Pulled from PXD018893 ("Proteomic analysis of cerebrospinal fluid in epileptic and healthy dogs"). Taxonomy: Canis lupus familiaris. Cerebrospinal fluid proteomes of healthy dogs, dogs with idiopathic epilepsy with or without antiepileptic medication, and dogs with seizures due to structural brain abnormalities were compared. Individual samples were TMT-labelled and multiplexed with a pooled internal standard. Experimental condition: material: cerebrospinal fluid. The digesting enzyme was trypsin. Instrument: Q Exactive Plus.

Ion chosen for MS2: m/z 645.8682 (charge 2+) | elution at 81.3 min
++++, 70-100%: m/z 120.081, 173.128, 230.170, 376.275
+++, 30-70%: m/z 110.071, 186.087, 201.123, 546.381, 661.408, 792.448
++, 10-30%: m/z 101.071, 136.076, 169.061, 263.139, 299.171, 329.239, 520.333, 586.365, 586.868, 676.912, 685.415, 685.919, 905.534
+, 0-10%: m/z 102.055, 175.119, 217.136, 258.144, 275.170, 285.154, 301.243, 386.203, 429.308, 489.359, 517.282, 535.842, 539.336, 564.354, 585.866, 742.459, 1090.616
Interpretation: TVGQLMDGLK(+229.16)
Reliability: almost certain, 99%
PTMs: a TMT 6/10/11-plex tag on K10
Precursor mass error: +0.2 ppm
Matched intensity: 54%
Bonds covered: 8 of 9
Source protein: Autotaxin (ENPP2, A0A8C0YTW1)
Neutral mass: 1289.722 Da
Residues whose order the peaks leave open: T1-V2
Annotated peaks: {"101.071": "immonium Q", "173.128": "a2+", "201.123": "b2+", "230.170": "whole tag", "258.144": "b3+", "285.154": "int(VGQ)", "299.171": "int(GQL)", "376.275": "y1+", "386.203": "b4+", "489.359": "y2+", "546.381": "y3+", "661.408": "y4+", "792.448": "y5+", "905.534": "y6+", "1090.616": "y8+"}